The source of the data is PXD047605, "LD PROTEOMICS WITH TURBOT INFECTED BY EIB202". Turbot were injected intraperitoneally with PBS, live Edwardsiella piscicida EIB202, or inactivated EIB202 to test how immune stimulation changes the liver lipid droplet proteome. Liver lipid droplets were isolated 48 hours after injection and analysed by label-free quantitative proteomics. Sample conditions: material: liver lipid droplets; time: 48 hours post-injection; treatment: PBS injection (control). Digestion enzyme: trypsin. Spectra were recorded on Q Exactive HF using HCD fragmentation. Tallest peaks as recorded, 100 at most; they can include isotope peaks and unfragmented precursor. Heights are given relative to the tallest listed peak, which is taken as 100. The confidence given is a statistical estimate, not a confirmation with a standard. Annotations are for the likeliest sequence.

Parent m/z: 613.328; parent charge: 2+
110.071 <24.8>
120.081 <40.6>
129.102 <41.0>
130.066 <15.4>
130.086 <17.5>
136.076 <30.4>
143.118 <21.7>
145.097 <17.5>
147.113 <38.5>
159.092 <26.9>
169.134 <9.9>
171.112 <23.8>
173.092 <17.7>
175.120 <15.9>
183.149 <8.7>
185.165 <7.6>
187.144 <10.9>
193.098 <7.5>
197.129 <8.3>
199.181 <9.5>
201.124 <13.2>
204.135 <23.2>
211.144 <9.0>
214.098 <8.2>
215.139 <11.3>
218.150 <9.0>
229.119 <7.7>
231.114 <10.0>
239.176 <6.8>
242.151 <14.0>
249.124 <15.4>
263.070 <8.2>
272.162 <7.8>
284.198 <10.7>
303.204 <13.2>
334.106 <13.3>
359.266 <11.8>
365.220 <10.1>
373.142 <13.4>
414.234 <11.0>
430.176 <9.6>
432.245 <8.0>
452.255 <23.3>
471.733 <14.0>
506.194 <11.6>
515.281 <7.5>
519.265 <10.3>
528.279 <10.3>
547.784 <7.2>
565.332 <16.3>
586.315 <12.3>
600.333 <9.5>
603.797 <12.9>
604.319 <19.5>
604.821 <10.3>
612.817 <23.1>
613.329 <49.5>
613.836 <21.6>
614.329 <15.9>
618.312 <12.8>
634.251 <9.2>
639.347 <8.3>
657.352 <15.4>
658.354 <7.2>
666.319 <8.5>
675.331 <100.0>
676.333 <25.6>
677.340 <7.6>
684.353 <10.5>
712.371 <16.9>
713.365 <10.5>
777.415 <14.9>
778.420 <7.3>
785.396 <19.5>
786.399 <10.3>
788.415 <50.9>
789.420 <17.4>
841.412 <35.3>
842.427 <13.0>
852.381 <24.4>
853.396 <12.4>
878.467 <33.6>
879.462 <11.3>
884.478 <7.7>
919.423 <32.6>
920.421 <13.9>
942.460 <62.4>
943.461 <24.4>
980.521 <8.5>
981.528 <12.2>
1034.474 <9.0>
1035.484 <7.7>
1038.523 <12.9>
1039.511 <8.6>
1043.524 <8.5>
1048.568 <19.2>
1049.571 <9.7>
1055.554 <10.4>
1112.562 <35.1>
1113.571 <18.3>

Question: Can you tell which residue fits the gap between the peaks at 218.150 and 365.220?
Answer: A residue mass of 147.068, that of phenylalanine (F), matches the observed gap of 147.070.

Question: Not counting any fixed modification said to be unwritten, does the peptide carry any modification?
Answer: Yes, the peptide has oxidation on M6.

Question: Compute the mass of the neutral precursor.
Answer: 1224.641 Da, calculated as (m/z − 1.00728) × 2.

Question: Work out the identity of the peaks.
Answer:
ion	m/z
y1	147.113
y2	218.150
y3	365.220
y4	452.255
y5	565.332
y6	712.371
y7	841.412
y8	942.460
y8²⁺	471.733
y9	1055.554
y9²⁺	528.279
y10	1112.562
b2	171.112
b3	284.198
y1-H2O	129.102
y1-NH3	130.086
y2-NH3	201.124
y7-CH4SO	777.415
y8-CH4SO	878.467
y9-NH3	1038.523
y9-H2O²⁺	519.265
y10-CH4SO	1048.568
y10-H2O²⁺	547.784
a2	143.118
precursor-H2O²⁺	604.319
precursor²⁺	613.329
GLT internal	272.162
immonium F	120.081
precursor-H2O²⁺+i	604.821
precursor²⁺+i	613.836
y7-CH4SO+i	778.420
y8+i	943.461
y10-CH4SO+i	1049.571
y10+i	1113.571

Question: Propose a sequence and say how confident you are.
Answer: {"LGLTEM[Oxidation]ISFAK": "99%"}

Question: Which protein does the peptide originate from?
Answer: Glycerol-3-phosphate dehydrogenase [NAD(+)] (F2P81_012324, A0A6A4SHD1), residues 232 to 242; the same sequence is also encoded elsewhere (other genes: 2).